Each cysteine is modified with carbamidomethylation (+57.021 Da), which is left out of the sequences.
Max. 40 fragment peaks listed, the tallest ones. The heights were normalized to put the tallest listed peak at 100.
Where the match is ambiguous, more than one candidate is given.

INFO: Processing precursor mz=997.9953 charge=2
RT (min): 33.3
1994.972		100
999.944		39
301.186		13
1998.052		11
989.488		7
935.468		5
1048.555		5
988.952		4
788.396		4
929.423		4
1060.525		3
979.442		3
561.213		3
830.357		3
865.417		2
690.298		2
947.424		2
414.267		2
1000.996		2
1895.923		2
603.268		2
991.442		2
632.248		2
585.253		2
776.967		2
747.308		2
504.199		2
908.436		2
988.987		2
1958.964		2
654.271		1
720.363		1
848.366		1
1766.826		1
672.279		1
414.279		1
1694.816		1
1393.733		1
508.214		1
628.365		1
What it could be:
1) VGESTESGTVIFCDVLPGK: very high, 99%
PTMs: only the fixed ones; Calculated mass: 1993.9667 Da; Error: +4.7 ppm; Matched intensity: 67%; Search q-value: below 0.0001; From protein: Ubiquitin carboxyl-terminal hydrolase CYLD (Cyld, Q80TQ2); Residues: 240-258; Taxon: Mus musculus; Precursor neutral mass: 1993.976 Da; Order not fixed by the main ion series: G2-E6, D14-V15, P17-K19
Labelled peaks:
1994.972		100 (precursor)
999.944		39 (?)
301.186		13 (y3)
1998.052		11 (?)
989.488		7 (precursor-NH3^2+)
935.468		5 (y8)
1048.555		5 (y9)
988.952		4 (?)
788.396		4 (y7)
929.423		4 (b10-H2O)
1060.525		3 (b11)
979.442		3 (?)
561.213		3 (?)
830.357		3 (b9-H2O)
865.417		2 (?)
690.298		2 (b7)
947.424		2 (b10)
414.267		2 (y4)
1000.996		2 (?)
1895.923		2 (y18)
603.268		2 (b6)
991.442		2 (?)
632.248		2 (?)
585.253		2 (b6-H2O)
776.967		2 (?)
747.308		2 (b8)
504.199		2 (?)
908.436		2 (?)
988.987		2 (precursor-H2O^2+)
1958.964		2 (?)
654.271		1 (?)
720.363		1 (?)
848.366		1 (b9)
1766.826		1 (?)
672.279		1 (b7-H2O)
414.279		1 (?)
1694.816		1 (b16)
1393.733		1 (?)
508.214		1 (?)
628.365		1 (y6)

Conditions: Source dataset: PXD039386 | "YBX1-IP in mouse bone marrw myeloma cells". Source organism: Mus musculus. Sample conditions: material: bone marrow myeloma cells; treatment: immunoprecipitation with anti-YBX1 antibody; extract: YBX1 immunoprecipitate, in-gel trypsin digest. The enzyme used for digestion was trypsin. For these measurements the instrument was Q Exactive HF and fragmentation was done by CID.